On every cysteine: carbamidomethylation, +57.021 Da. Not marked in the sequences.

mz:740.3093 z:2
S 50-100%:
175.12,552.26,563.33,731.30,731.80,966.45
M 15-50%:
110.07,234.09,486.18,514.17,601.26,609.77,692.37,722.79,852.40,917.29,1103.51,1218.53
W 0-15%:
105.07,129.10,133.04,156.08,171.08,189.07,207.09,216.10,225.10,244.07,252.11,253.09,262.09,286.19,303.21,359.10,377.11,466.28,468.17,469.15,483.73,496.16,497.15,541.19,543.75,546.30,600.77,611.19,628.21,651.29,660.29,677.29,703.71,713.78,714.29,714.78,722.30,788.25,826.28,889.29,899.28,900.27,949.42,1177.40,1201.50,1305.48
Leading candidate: CTDHNCEPYKR
Match probability: 0.99
Alternatives: -
Error: +0.7 ppm
Protein match: Zona pellucida-binding protein 1 (ZPBP, Q9BS86)
Protein positions: 248-258
Species: Homo sapiens
Residues whose order the peaks leave open: none
Marked peaks: Imm-H at 110.07, a1 at 133.04, y1 at 175.12, int(DH-CO) at 225.10, a2 at 234.09, b2-H2O at 244.07, int(HN) at 252.11, int(DH) at 253.09, b2 at 262.09, y2-NH3 at 286.19, y2 at 303.21, b3-H2O at 359.10, b3 at 377.11, y3 at 466.28, y7 2+ at 483.73, a4 at 486.18, b4-H2O at 496.16, b4 at 514.17, int(HNCE) at 541.19, y8-NH3 2+ at 543.75, y4-NH3 at 546.30, y8 2+ at 552.26, y4 at 563.33, y9-H2O 2+ at 600.77, y9-NH3 2+ at 601.26, y9 2+ at 609.77, b5-NH3 at 611.19, b5 at 628.21, y10-H2O 2+ at 651.29, y10 2+ at 660.29, y5 at 692.37, precursor-H2O 2+ at 731.30, precursor-NH3 2+ at 731.80, b6 at 788.25, y6 at 852.40, a7 at 889.29, b7-H2O at 899.28, b7-NH3 at 900.27, b7 at 917.29, y7-NH3 at 949.42, y7 at 966.45, y8 at 1103.51, b9 at 1177.40, y9-NH3 at 1201.50, y9 at 1218.53

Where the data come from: The specimen is from Homo sapiens. Recorded for this sample: material: ejaculated spermatozoa. Protein cleavage by trypsin. Fragmentation type: HCD.